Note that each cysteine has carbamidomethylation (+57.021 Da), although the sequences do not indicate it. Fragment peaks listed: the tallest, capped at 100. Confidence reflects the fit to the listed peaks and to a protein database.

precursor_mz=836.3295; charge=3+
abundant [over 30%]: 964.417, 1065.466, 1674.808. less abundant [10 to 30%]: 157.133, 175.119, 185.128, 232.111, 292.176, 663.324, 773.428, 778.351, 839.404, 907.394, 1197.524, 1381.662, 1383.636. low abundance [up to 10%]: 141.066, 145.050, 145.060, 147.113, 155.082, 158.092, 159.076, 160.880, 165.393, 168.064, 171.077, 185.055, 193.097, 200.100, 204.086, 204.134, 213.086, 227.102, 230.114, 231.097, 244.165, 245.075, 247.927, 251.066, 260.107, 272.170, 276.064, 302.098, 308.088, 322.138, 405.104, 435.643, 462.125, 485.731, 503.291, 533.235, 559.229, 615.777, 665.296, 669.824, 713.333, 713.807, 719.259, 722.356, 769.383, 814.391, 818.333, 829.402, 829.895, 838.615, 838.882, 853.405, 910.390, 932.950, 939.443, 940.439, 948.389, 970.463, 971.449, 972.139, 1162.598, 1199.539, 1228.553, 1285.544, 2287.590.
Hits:
1. CVNGQCVCDEGYTGEDCSQLR: confident
Theoretical neutral mass: 2505.9617 Da
Precursor error: +2.0 ppm
Matched intensity: 51%
Bond coverage: 12 of 20
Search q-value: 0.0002
Observed mass: 2505.967 Da
Order not fixed by the main ion series: C1-V2, N3-Q5, C8-E10, G11-Y12, S18-L20
Assigned peaks: 175.119 y1; 503.291 y4; 663.324 y5; 778.351 y6; 907.394 y7; 964.417 y8; 1065.466 y9; 533.235 y9(2+); 1285.544 y11; 260.107 b2; 559.229 b5; 719.259 b6; 818.333 b7; 158.092 y1-NH3; 232.111 a2; 141.066 int(TG-H2O); 159.076 int(TG); 245.075 int(DE); 276.064 int(CD); 302.098 int(DEG); 322.138 int(GYT); 405.104 int(CDE); 462.125 int(CDEG)

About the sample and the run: Sample: Homo sapiens. Sample conditions: material: kidney glomeruli (laser-microdissected, FFPE biopsy); clinical group: primary focal segmental glomerulosclerosis. Cleaved with trypsin. Source instrument: Q Exactive.